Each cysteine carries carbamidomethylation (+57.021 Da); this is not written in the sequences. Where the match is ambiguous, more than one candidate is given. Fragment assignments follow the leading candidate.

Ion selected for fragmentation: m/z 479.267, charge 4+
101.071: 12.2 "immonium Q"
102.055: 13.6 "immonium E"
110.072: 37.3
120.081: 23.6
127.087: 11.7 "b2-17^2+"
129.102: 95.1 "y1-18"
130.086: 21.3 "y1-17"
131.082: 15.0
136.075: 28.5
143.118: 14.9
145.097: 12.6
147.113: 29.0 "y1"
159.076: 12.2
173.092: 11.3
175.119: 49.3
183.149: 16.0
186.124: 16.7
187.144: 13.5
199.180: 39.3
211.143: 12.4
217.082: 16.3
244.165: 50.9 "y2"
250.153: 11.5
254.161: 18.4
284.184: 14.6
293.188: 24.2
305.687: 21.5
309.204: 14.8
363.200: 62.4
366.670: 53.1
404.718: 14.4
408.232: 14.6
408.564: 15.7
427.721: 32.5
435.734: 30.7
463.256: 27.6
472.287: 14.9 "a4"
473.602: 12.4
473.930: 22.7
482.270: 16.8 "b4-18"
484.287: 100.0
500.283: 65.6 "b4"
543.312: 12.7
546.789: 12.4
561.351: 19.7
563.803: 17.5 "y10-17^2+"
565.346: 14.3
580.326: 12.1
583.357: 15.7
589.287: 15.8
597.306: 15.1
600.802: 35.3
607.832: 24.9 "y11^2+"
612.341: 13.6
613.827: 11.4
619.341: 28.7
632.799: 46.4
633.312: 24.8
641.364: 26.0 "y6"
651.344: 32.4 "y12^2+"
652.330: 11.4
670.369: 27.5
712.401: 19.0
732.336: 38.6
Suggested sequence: LRETISAQM[Oxidation]VKPSVNPK
Conf.: good, 90%
Mods: oxidation on M9; Chemical formula: C82H144N24O26S; Calculated mass: 1913.0404 Da; Explained intensity: 27%; Taxon: Mus musculus; Precursor neutral mass: 1913.039 Da; Residues whose order the peaks leave open: L1-T4, A7-K11, P12-N15

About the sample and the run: Source species: Mus musculus. Recorded for this sample: strain: E14 mouse embryonic stem cells; material: cell lysate; genotype: stable expression of human PADI4; extract: cyclic peptide pull-down. The digest was prepared with trypsin. The peptide ions were fragmented by HCD; the mass spectrometer was Q Exactive.